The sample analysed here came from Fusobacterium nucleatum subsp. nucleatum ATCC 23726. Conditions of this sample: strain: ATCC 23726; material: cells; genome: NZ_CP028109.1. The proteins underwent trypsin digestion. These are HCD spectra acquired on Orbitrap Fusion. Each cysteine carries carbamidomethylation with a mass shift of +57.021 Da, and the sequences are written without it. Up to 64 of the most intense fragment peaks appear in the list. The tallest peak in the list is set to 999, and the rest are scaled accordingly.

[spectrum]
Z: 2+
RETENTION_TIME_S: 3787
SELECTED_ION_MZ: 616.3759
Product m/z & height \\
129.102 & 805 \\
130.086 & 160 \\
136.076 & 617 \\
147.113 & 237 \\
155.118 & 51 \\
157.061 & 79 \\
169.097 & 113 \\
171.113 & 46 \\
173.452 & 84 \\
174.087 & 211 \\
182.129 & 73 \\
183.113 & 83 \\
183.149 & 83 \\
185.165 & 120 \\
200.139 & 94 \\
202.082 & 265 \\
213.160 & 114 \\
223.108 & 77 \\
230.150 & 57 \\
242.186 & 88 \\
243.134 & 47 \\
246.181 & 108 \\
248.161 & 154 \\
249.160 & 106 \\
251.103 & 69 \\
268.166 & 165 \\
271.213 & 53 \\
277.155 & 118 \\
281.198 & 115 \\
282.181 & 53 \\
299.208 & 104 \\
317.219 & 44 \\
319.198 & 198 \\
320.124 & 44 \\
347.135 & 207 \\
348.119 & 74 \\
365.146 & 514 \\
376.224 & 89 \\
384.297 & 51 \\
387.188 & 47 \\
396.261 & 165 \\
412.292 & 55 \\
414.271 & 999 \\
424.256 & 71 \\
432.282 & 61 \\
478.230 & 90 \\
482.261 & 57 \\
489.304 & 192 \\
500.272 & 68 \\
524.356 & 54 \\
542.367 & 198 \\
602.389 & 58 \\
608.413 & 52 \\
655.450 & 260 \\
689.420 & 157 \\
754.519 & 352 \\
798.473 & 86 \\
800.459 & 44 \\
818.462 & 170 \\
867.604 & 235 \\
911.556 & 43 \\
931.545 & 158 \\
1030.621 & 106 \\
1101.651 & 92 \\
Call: NSYLVIKPAVK
Reliability: 0.99
Precursor mass error: +3.0 ppm | Intensity explained: 69% | Bond coverage: 9 of 10 | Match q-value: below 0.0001 | From protein: Large ribosomal subunit protein uL3 (rplC, Q8RIF5) | Location: 197-207 | Protein's organism: Fusobacterium nucleatum | Precursor neutral mass: 1230.737 Da | Stretches of unproven order: N1-S2
Peak assignments:
y4: 414.271
y1-H2O: 129.102
immonium Y: 136.076
b3: 365.146
y7: 754.519
b2: 202.082
y6: 655.450
y1: 147.113
y8: 867.604
a2: 174.087
b3-H2O: 347.135
y5: 542.367
internal-PAV: 268.166
y4-H2O: 396.261
y1-NH3: 130.086
internal-LV-CO: 185.165
internal-YL: 277.155
internal-LV: 213.160
internal-PA: 169.097
y2: 246.181
internal-YL-CO: 249.160
b4: 478.230
internal-YLV: 376.224
internal-IK: 242.186
internal-SY-CO: 223.108
b3-NH3: 348.119
internal-SY: 251.103
internal-AV: 171.113
y3: 317.219
Likely also present: KAVIESIGIATK, 2+, precursor 615.38. Ions: b2 200.139, y2 248.161, b3 299.208, y3 319.198, b4 412.292, y4 432.282, y5 489.304, y6 602.389, y7 689.420, b8 798.473, y8 818.462, b9 911.556, y9 931.545, y10 1030.621, y11 1101.651